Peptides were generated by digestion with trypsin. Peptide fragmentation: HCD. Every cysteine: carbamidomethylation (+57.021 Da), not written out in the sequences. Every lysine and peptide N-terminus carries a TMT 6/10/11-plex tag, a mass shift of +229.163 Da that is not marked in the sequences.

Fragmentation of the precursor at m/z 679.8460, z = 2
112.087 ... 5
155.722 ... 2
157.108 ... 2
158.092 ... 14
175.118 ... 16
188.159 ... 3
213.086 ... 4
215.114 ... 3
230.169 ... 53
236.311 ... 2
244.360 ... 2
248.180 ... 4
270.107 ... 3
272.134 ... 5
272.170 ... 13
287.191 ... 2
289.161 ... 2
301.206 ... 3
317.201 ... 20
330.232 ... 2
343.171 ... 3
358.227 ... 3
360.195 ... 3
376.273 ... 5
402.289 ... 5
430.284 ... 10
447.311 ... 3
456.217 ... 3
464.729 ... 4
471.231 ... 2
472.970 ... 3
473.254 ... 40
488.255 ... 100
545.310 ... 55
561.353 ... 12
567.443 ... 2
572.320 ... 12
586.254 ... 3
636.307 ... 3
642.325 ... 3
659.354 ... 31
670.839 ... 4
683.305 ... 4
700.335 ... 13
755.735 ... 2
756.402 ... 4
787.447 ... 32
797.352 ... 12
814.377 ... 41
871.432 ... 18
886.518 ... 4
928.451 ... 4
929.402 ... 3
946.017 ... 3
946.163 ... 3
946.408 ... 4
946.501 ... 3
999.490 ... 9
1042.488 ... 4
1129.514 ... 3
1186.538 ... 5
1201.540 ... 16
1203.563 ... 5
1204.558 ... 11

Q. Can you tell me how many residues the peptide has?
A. Residues: 12.

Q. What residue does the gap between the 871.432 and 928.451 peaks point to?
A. With a residue mass of 57.021, glycine (G) matches the gap of 57.019.

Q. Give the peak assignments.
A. imm(R-NH3) (112.087), y1-H2O+ (157.108), y1-NH3+ (158.092), y1+ (175.118), internal PN(deam) (213.086), y2-NH3+ (215.114), intact tag (230.169), internal PN(deam)G (270.107), y3-NH3+ (272.134), y3+ (289.161), b1+ (317.201), y4-NH3+ (343.171), y4+ (360.195), a2+ (402.289), b2+ (430.284), y6-NH3+ (471.231), y6+ (488.255), b3+ (545.310), y7-NH3+ (586.254), b4-NH3+ (642.325), b4+ (659.354), p-H2O++ (670.839), y8-NH3+ (683.305), y8+ (700.335), b5+ (756.402), y9-NH3+ (797.352), y9+ (814.377), b6+ (871.432), b7+ (928.451), y10+ (929.402), b8+ (999.490), y11+ (1042.488)

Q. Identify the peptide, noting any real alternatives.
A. SLDNPN(deam)GAAGGR (prob. 99%)

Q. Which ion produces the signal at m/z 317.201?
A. The ion b1+ gives the peak at m/z 317.201; it corresponds to the first residue (S), charge 1+.